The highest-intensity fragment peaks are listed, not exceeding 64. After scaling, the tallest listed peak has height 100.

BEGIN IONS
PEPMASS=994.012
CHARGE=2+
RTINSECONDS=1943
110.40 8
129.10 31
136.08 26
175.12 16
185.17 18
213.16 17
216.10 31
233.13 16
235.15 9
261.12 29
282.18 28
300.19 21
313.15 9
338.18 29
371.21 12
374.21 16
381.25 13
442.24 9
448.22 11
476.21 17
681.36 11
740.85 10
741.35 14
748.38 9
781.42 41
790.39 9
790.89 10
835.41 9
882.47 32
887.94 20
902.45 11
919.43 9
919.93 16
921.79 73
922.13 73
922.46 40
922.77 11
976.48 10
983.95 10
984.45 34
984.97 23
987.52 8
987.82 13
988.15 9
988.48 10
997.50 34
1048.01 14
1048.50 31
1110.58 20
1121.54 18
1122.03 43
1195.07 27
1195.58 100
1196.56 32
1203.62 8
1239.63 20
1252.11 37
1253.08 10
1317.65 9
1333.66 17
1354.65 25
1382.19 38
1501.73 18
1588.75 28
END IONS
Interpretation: VLSVSFDELDTPELASHK
Match probability: 99%
Also possible: none found
Elemental formula: C88H139N21O31 | Calculated monoisotopic mass: 1985.9946 Da | Share of listed intensity explained: 29% | Bond coverage: 12 of 17 | Source protein: SCO family protein (DVU_1816, Q72B22) | Taxon: Nitratidesulfovibrio vulgaris | Precursor neutral mass: 1986.009 Da
Interpreted peaks: 129.10 y1-H2O; 185.17 a2; 213.16 b2; 282.18 b3-H2O; 300.19 b3; 371.21 y3; 381.25 b4-H2O; 442.24 y4; 748.38 b7; 781.42 y7; 835.41 y15-H2O++; 882.47 y8; 887.94 y16++; 997.50 y9; 1110.58 y10; 1239.63 y11; 1354.65 y12; 1501.73 y13; 1588.75 y14

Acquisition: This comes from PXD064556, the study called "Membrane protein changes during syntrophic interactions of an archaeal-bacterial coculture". Species in the dataset: Nitratidesulfovibrio vulgaris str. Hildenborough and Methanococcus maripaludis S2. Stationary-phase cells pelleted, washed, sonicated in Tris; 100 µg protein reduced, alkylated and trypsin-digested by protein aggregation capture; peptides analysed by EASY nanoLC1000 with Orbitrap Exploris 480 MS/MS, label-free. Protease used: trypsin. Spectra were acquired by HCD fragmentation; the instrument was Orbitrap Exploris 480.